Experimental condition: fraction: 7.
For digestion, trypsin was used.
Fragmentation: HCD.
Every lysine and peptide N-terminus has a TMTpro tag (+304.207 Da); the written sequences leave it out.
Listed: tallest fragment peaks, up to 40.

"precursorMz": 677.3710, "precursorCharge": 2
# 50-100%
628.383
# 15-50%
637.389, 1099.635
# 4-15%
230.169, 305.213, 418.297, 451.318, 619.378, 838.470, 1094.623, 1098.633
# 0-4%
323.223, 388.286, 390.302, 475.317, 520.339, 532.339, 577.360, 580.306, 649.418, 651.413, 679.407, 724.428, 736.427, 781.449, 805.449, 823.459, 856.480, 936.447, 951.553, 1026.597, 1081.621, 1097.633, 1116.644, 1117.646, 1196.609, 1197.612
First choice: LGGFGS[Phospho]K
Chance of being right: 0.99
Modifications: phosphorylation on S6
Theoretical neutral mass: 1352.7350 Da
Precursor mass error: -5.6 ppm
Explained intensity: 61%
Bond coverage: 6 of 6
Measured neutral mass: 1352.727 Da
Interpreted peaks: 305.213 (intact tag), 390.302 (a1), 418.297 (b1), 451.318 (y1), 475.317 (b2), 520.339 (y2-H3PO4), 532.339 (b3), 577.360 (y3-H3PO4), 628.383 (precursor-H3PO4^2+), 651.413 (a4), 679.407 (b4), 724.428 (y4-H3PO4), 736.427 (b5), 781.449 (y5-H3PO4), 805.449 (b6-H3PO4), 838.470 (y6-H3PO4), 936.447 (y6)